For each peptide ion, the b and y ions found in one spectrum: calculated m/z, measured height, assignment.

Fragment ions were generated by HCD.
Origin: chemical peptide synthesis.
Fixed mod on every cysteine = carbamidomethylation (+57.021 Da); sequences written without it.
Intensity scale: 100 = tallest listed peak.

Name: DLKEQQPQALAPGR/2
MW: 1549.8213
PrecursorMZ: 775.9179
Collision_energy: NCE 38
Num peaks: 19
175.119 13 y1
229.118 3 b2
232.140 2 y2
329.193 39 y3
357.213 3 b3
400.230 21 y4
405.235 2 y8 2+
486.256 17 b4
513.314 9 y5
584.352 10 y6
614.314 6 b5
661.862 4 y12 2+
712.410 6 y7
742.373 4 b6
809.463 100 y8
937.521 19 y9
1065.580 23 y10
1194.623 26 y11
1322.718 4 y12

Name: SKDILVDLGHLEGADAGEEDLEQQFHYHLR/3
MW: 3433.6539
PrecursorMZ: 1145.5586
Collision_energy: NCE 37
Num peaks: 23
175.119 68 y1
216.134 61 b2
288.203 45 y2
331.161 82 b3
425.262 92 y3
444.245 53 b4
557.329 23 b5
588.325 100 y4
656.398 18 b6
685.852 15 y10 2+
725.384 99 y5
771.425 22 b7
872.453 71 y6
1000.511 54 y7
1128.570 61 y8
1179.043 10 y20 2+
1191.673 12 b11
1257.612 48 y9
1370.696 38 y10
1485.723 21 y11
1614.766 16 y12
1800.830 12 y14
1871.867 15 y15

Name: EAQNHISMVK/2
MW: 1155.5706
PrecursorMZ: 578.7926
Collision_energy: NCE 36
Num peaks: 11
147.113 100 y1
246.181 19 y2
377.222 4 y3
464.254 28 y4
577.338 15 y5
580.247 18 b5
693.331 11 b6
714.397 13 y6
780.363 16 b7
828.440 10 y7
911.404 10 b8

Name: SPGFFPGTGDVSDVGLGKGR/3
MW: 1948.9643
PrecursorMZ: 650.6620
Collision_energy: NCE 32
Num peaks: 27
175.119 7 y1
185.092 5 b2
232.140 5 y2
242.114 5 b3
265.674 3 y5 2+
294.185 6 y6 2+
343.719 12 y7 2+
360.235 2 y3
389.182 6 b4
417.257 17 y4
444.749 5 y9 2+
494.283 3 y10 2+
530.341 5 y5
536.250 5 b5
580.307 2 y12 2+
587.362 29 y6
630.831 6 y13 2+
659.341 9 y14 2+
686.431 15 y7
707.868 100 y15 2+
781.402 7 y16 2+
801.458 5 y8
888.490 15 y9
987.558 6 y10
1102.585 2 y11
1159.607 3 y12
1317.676 3 y14

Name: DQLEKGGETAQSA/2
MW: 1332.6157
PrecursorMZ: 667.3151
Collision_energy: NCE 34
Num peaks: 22
177.087 55 y2
244.093 100 b2
305.146 12 y3
357.177 21 b3
376.183 2 y4
429.204 3 b8 2+
479.727 8 b9 2+
486.219 13 b4
515.246 6 b10 2+
579.275 2 b11 2+
614.314 7 b5
622.791 3 b12 2+
671.336 5 b6
720.316 1 y8
728.357 4 b7
848.411 7 y9
857.400 17 b8
958.448 12 b9
977.453 6 y10
1029.485 16 b10
1090.537 8 y11
1157.543 6 b11

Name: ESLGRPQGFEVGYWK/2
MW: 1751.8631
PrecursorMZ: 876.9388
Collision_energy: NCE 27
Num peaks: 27
147.113 35 y1
333.192 100 y2
496.255 15 y3
543.289 27 b5
551.270 5 b10 2+
553.277 41 y4
600.804 4 b11 2+
605.798 3 y10 2+
629.315 14 b12 2+
652.345 30 y5
710.846 13 b13 2+
712.359 7 y12 2+
768.400 7 b7
768.902 8 y13 2+
781.388 7 y6
803.886 16 b14 2+
812.418 26 y14 2+
825.421 3 b8
928.456 4 y7
972.490 9 b9
985.478 7 y8
1101.532 36 b10
1200.601 28 b11
1210.589 23 y10
1257.622 32 b12
1420.686 74 b13
1606.765 23 b14

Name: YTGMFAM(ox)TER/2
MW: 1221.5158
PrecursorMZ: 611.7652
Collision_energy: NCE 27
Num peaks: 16
175.119 9 y1
265.118 32 b2
304.162 5 y2
322.140 23 b3
385.679 9 y6 2+
405.209 6 y3
451.199 3 y7 2+
453.180 5 b4
479.710 3 y8 2+
552.245 14 y4
600.249 1 b5
623.282 41 y5
770.350 66 y6
901.391 14 y7
958.412 100 y8
1059.460 22 y9

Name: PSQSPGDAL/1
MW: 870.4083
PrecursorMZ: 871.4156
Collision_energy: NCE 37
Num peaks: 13
132.102 4 y1
185.092 33 b2
203.139 9 y2
313.151 57 b3
318.166 4 y3
375.187 3 y4
400.183 30 b4
472.240 100 y5
497.235 3 b5
554.257 2 b6
559.272 15 y6
669.284 5 b7
740.321 3 b8

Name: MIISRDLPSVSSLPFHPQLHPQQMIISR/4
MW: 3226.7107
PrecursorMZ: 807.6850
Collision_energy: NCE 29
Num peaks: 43
175.119 6 y1
245.132 12 b2
262.151 2 y2
358.216 2 b3
415.234 1 b7 2+
463.760 3 b8 2+
486.768 25 y8 2+
488.319 1 y4
507.276 6 b9 2+
528.952 8 y13 3+
555.298 2 y9 2+
556.810 5 b10 2+
600.326 4 b11 2+
610.326 36 y15 3+
619.360 3 y5
643.842 3 b12 2+
648.021 5 y16 3+
675.869 2 y11 2+
706.042 7 y18 3+
716.376 4 b6
724.396 39 y12 2+
747.418 7 y6
792.925 14 y13 2+
800.427 4 y21 3+
829.460 22 b7
866.459 7 y14 2+
875.477 3 y7
914.986 100 y15 2+
957.508 3 y25 3+
971.528 5 y16 2+
972.530 14 y8
995.203 6 y26 3+
1013.545 8 b9
1015.044 5 y17 2+
1058.560 14 y18 2+
1060.072 5 b19 2+
1109.588 4 y9
1112.613 6 b10
1128.602 7 b20 2+
1151.610 2 y20 2+
1286.677 7 b12
1399.761 10 b13
1447.784 9 y12

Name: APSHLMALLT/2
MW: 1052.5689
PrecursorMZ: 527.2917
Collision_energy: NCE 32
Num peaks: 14
120.066 37 y1
169.097 2 b2
233.150 23 y2
256.129 1 b3
319.160 4 b6 2+
354.679 5 b7 2+
393.188 5 b4
411.221 5 b8 2+
467.763 1 b9 2+
506.272 12 b5
637.313 28 b6
708.350 58 b7
821.434 100 b8
934.518 12 b9

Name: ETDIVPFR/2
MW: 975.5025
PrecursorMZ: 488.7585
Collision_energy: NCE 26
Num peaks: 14
175.119 4 y1
231.098 4 b2
259.658 1 y4 2+
316.200 1 y5 2+
322.187 1 y2
346.124 6 b3
419.240 100 y3
424.237 1 y7 2+
459.209 3 b4
518.309 51 y4
558.277 1 b5
631.393 12 y5
746.420 26 y6
847.467 2 y7

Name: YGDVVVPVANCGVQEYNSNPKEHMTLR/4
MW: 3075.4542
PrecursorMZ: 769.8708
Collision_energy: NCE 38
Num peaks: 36
175.119 40 y1
221.092 10 b2
288.203 8 y2
329.179 4 y5 2+
336.119 100 b3
389.251 19 y3
435.187 51 b4
457.747 7 y7 2+
506.274 44 y8 2+
520.291 20 y4
534.256 43 b5
563.295 4 y9 2+
606.811 7 y10 2+
633.324 22 b6
657.350 48 y5
663.833 10 y11 2+
726.334 3 y18 3+
730.377 7 b7
745.364 23 y12 2+
786.393 32 y6
809.886 10 y13 2+
829.445 4 b8
873.915 22 y14 2+
914.488 8 y7
923.449 9 y15 2+
951.960 13 y16 2+
1011.540 68 y8
1031.975 9 y17 2+
1124.515 8 y19 2+
1125.583 20 y9
1174.556 5 b11
1212.615 18 y10
1326.658 15 y11
1489.722 10 y12
1618.764 8 y13
1746.823 5 y14

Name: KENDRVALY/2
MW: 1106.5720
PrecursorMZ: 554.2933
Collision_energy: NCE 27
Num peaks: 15
182.081 27 y1
258.145 4 b2
295.165 17 y2
371.696 3 b6 2+
407.214 36 b7 2+
463.756 100 b8 2+
487.215 7 b4
621.372 15 y5
643.316 6 b5
736.399 8 y6
742.384 6 b6
813.421 27 b7
850.442 56 y7
926.505 25 b8
979.484 94 y8

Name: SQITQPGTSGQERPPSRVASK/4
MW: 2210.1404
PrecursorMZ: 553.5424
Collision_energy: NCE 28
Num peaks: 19
147.113 2 y1
216.098 53 b2
329.182 15 b3
430.230 6 b4
466.920 2 y13 3+
500.602 1 y14 3+
519.609 3 y15 3+
551.960 100 y16 3+
558.288 6 b5
594.647 5 y17 3+
628.329 7 y18 3+
656.360 7 y12 2+
660.008 4 b19 3+
666.024 9 y19 3+
699.876 10 y13 2+
750.400 10 y14 2+
778.911 9 y15 2+
827.437 85 y16 2+
891.466 5 y17 2+